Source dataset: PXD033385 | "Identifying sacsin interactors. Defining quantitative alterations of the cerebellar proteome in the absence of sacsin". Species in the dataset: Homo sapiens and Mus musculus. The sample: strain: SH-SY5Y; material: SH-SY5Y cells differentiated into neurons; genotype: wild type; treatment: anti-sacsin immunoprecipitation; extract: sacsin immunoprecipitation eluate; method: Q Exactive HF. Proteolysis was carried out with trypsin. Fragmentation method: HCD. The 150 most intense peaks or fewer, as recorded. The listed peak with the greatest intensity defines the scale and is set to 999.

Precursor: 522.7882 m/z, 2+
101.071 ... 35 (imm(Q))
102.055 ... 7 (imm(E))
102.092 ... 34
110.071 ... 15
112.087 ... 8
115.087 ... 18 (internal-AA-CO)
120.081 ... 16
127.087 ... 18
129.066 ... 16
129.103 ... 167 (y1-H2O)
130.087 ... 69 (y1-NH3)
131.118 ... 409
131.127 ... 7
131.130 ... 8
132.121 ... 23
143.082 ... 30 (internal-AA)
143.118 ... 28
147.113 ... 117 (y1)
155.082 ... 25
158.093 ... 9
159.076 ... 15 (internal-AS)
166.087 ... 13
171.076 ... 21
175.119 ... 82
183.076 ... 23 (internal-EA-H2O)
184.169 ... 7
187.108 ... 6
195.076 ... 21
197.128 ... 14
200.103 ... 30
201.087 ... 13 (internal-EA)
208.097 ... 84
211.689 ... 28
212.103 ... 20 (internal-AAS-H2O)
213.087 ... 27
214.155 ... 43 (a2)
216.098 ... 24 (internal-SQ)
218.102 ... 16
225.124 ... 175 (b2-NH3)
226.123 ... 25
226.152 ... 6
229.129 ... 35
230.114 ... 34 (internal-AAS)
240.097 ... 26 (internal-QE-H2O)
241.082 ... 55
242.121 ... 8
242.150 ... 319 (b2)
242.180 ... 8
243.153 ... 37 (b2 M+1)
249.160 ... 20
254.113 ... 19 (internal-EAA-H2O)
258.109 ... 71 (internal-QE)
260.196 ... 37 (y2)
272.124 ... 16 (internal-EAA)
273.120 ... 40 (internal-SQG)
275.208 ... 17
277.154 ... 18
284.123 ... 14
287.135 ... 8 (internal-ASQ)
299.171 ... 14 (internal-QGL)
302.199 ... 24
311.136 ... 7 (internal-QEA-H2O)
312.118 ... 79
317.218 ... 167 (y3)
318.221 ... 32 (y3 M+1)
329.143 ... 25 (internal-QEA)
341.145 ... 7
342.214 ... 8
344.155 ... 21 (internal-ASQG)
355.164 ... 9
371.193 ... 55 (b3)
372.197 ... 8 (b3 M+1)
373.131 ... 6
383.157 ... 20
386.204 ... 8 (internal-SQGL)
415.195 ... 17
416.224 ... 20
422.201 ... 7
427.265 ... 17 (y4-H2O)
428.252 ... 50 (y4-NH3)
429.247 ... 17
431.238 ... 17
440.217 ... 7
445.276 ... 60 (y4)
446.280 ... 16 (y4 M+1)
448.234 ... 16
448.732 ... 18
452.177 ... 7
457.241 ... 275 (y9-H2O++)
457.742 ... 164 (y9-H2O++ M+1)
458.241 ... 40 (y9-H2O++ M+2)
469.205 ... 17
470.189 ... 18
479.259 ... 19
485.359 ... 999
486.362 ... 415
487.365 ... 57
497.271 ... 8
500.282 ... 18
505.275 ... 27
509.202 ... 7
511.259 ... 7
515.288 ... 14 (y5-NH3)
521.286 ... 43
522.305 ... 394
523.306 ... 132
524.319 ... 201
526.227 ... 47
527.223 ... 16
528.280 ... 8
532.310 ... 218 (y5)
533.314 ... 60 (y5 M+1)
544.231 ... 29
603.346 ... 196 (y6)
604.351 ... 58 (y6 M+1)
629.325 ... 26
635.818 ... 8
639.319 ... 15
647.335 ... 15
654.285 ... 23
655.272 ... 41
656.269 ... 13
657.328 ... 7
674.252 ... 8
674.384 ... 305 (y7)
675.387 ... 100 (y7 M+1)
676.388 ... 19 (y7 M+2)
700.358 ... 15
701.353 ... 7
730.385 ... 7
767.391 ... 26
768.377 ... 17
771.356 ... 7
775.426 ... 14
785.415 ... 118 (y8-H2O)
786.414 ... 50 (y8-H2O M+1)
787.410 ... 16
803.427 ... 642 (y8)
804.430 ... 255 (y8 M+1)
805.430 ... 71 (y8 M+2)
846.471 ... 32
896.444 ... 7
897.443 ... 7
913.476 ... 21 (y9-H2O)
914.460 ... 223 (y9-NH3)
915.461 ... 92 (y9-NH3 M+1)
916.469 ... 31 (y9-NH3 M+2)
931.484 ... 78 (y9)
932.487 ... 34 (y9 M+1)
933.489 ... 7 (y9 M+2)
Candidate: IQEAASQGLK
P(correct): 0.99
Other possibilities: none in contention
Mods: none
Calculated mass: 1043.5611 Da
Precursor error: +0.7 ppm
Explained intensity: 54%
Source protein: Raftlin (RFTN1, Q14699)
Position in protein: 148-157
Precursor neutral mass: 1043.562 Da
Order not shown by the fragments: none